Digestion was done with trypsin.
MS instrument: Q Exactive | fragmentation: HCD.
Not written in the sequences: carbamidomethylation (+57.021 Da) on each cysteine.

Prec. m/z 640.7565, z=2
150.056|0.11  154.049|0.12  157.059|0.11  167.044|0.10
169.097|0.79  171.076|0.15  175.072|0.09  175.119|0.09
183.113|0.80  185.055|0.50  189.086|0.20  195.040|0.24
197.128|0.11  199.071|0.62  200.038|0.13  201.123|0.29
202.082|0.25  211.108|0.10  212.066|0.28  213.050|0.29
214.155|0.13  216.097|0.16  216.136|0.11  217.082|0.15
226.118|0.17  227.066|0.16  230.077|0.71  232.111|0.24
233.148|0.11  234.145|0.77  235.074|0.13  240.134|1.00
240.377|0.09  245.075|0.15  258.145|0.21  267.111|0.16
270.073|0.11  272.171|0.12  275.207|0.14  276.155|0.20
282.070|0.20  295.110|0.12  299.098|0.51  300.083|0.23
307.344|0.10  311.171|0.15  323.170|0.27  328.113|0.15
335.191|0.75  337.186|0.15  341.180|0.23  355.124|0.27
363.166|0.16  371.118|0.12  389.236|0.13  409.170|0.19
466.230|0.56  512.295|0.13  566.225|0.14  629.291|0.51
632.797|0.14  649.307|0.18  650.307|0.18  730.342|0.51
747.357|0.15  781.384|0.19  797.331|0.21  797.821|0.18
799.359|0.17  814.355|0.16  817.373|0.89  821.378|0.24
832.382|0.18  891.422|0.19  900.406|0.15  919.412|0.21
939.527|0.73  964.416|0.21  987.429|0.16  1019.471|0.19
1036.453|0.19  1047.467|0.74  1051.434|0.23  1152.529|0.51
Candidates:
- DNSM(+15.99)STYMTSK [fairly confident]
Elemental formula: C50H81N13O22S2 | Monoisotopic mass: 1279.5061 Da | Mass error: -5.9 ppm | Cleavages seen: 8 of 10 | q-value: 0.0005 | Precursor neutral mass: 1279.498 Da | Residues the ladder does not order: D1-N2, S10-K11
Marked peaks: a2 at 202.082, b2-H2O at 212.066, b2-NH3 at 213.050, y2-H2O at 216.136, b2 at 230.077, y2 at 234.145, b3-H2O at 299.098, b3-NH3 at 300.083, y3 at 335.191, y4 at 466.230, y5 at 629.291, y6 at 730.342, y7-H2O at 799.359, y7 at 817.373, y8-CH4SO at 900.406, y8 at 964.416, y9 at 1051.434